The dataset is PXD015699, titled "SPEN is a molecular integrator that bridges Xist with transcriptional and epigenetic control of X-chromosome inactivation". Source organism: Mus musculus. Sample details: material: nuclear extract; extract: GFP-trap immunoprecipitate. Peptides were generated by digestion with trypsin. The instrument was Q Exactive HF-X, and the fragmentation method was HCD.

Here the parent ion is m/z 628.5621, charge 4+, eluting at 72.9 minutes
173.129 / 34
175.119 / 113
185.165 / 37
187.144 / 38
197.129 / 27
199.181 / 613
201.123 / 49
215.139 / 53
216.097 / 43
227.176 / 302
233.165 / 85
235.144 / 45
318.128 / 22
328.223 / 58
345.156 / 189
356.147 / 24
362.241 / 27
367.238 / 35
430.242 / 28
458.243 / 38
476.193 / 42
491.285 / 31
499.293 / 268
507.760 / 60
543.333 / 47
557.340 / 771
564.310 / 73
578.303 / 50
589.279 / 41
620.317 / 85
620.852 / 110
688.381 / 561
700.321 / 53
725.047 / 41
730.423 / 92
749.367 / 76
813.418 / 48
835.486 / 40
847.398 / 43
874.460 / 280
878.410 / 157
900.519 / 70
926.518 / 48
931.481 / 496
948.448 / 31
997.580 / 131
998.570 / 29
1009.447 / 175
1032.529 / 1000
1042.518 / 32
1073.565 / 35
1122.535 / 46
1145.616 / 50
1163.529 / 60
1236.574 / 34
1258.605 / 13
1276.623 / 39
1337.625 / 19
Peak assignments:
* 362.241 = y3 +KSK
* 491.285 = y4 +E
* 620.317 = y5 +E
* 749.367 = y6 +E
* 878.410 = y7 +E
* 1009.447 = y8 +M
* 1122.535 = y9 +L
* 1236.574 = y10 +N
* 1337.625 = y11 +T
* 227.176 = b2 +LL
* 1073.565 = b9
* 199.181 = a2
* 328.223 = a3
Likeliest peptide: LLEDRVAEFTTNLMEEEEKSK (prob. 99%)
Modified residues: none
Bond coverage: 11 of 20
Protein match: Myosin-9 (Myh9, Q8VDD5)
Position in protein: 996-1016
Species: Mus musculus